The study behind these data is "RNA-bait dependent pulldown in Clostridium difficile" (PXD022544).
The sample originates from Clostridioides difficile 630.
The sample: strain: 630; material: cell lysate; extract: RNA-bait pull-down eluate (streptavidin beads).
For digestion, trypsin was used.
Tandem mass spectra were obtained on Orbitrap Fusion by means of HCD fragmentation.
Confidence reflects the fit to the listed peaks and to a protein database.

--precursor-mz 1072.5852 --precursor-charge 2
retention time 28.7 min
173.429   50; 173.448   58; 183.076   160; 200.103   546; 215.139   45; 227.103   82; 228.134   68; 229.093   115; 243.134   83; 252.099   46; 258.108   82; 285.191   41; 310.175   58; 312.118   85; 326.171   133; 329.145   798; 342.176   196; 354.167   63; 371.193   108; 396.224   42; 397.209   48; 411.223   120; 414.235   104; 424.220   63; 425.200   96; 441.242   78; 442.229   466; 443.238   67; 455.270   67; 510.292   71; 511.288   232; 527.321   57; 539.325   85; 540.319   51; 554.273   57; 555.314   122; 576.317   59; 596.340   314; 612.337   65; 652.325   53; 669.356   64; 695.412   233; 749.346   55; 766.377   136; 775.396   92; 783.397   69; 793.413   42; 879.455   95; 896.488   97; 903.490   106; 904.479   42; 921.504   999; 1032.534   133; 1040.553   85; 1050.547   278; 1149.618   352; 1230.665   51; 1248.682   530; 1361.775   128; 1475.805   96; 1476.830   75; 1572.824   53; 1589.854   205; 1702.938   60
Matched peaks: 310.175 -> y2; 411.223 -> y3; 539.325 -> y4; 596.340 -> y5; 695.412 -> y6; 921.504 -> y8; 1050.547 -> y9; 1149.618 -> y10; 1248.682 -> y11; 1361.775 -> y12; 1475.805 -> y13; 1589.854 -> y14; 1702.938 -> y15; 200.103 -> b2; 329.145 -> b3; 442.229 -> b4; 555.314 -> b5; 669.356 -> b6; 783.397 -> b7; 896.488 -> b8; 903.490 -> y8-H2O; 904.479 -> y8-NH3; 1032.534 -> y9-H2O; 1230.665 -> y11-H2O; 1572.824 -> y14-NH3; 183.076 -> b2-NH3; 312.118 -> b3-NH3; 424.220 -> b4-H2O; 425.200 -> b4-NH3; 652.325 -> b6-NH3; 766.377 -> b7-NH3; 879.455 -> b8-NH3; 414.235 -> a4; 527.321 -> a5; 215.139 -> internal EL-CO; 227.103 -> internal EP; 228.134 -> internal IN; 229.093 -> internal NN; 243.134 -> internal EL; 258.108 -> internal QE; 285.191 -> internal VGK; 326.171 -> internal VEP; 342.176 -> internal INN; 371.193 -> internal QEL; 441.242 -> internal NNIV; 511.288 -> internal PEVGK; 612.337 -> internal PEVGKT
Candidate: AQELINNIVVEPEVGKTYK
Reliability: 0.99
Competing matches: -
PTMs: none; Elemental formula: C96H158N24O31; Theoretical neutral mass: 2143.1525 Da; Share of listed intensity explained: 89%; Cleavages seen: 15 of 18; Protein match: Polyribonucleotide nucleotidyltransferase (pnp, Q18BI4); Position in protein: 610-628; Taxon: Clostridioides difficile; Residues whose order the peaks leave open: A1-Q2, P12-E13, Y18-K19